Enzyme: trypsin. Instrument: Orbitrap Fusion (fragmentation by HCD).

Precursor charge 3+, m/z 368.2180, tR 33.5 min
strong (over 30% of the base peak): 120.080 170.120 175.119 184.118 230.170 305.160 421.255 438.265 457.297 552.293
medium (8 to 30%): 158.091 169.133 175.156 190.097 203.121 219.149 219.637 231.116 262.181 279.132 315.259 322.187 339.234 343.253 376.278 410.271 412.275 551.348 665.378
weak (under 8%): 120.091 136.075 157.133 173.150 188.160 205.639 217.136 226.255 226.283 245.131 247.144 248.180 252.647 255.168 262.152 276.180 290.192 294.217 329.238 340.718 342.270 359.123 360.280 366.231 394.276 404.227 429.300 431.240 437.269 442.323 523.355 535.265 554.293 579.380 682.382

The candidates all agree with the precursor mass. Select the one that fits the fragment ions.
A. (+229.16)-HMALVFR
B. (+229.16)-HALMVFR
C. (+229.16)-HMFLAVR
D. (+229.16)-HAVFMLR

Pick B, (+229.16)-HALMVFR.

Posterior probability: 0.99
Fragment ions: 175.119 [y1], 322.187 [y2], 421.255 [y3], 552.293 [y4], 665.378 [y5], 184.118 [b1^2+], 438.265 [b2], 219.637 [b2^2+], 551.348 [b3], 276.180 [b3^2+], 158.091 [y1-17], 305.160 [y2-17], 404.227 [y3-17], 535.265 [y4-17], 339.234 [a1], 410.271 [a2], 523.355 [a3], 203.121 [MV-28 internal], 217.136 [LM-28 internal], 219.149 [VF-28 internal], 231.116 [MV internal], 245.131 [LM internal], 247.144 [VF internal], 120.080 [Imm-F], 230.170 [tag ion]